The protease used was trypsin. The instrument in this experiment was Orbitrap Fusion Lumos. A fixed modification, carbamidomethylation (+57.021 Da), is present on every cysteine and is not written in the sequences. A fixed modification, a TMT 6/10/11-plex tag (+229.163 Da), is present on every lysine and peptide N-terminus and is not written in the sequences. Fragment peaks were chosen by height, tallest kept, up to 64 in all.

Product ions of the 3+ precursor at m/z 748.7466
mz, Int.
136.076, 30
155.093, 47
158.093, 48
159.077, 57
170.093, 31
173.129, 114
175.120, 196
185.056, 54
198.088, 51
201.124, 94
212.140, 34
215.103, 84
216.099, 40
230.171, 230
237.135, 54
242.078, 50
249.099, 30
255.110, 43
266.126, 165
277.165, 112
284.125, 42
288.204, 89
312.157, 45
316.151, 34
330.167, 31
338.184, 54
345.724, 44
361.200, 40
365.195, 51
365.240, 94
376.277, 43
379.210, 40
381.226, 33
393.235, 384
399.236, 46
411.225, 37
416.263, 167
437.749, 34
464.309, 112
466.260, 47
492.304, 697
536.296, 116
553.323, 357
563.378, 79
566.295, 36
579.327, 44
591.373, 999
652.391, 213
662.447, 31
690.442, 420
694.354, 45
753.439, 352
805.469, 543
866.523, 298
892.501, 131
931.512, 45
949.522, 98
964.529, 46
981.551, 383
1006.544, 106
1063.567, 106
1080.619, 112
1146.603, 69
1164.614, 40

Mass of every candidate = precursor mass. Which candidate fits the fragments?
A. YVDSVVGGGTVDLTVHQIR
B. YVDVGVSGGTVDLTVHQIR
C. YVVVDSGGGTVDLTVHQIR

YVVVDSGGGTVDLTVHQIR, labeled C.

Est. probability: 0.99
Ion assignments: 591.373 (b3), 492.304 (b2), 805.469 (b5), 690.442 (b4), 393.235 (b1), 981.551 (y8), 553.323 (y4), 753.439 (y6), 866.523 (y7), 230.171 (whole tag), 652.391 (y5), 175.120 (y1), 416.263 (y3), 266.126 (internal HQ), 892.501 (b6), 536.296 (y4-NH3), 173.129 (internal TV-CO), 464.309 (a2), 1080.619 (y9), 277.165 (y4++), 1006.544 (b8), 1063.567 (b9), 949.522 (b7), 365.240 (a1), 201.124 (internal TV), 288.204 (y2), 215.103 (internal VD), 563.378 (a3), 1146.603 (b10-H2O), 159.077 (internal GT), 338.184 (internal TVH), 237.135 (internal VH), 198.088 (internal GGT-H2O), 365.195 (internal VHQ), 158.093 (y1-NH3), 399.236 (y3-NH3), 964.529 (y8-NH3), 931.512 (b7-H2O), 312.157 (internal DLT-H2O), 379.210 (internal HQI), 1164.614 (b10), 216.099 (internal GGT), 316.151 (internal TVD), 330.167 (internal DLT), 662.447 (a4), 136.076 (immonium Y)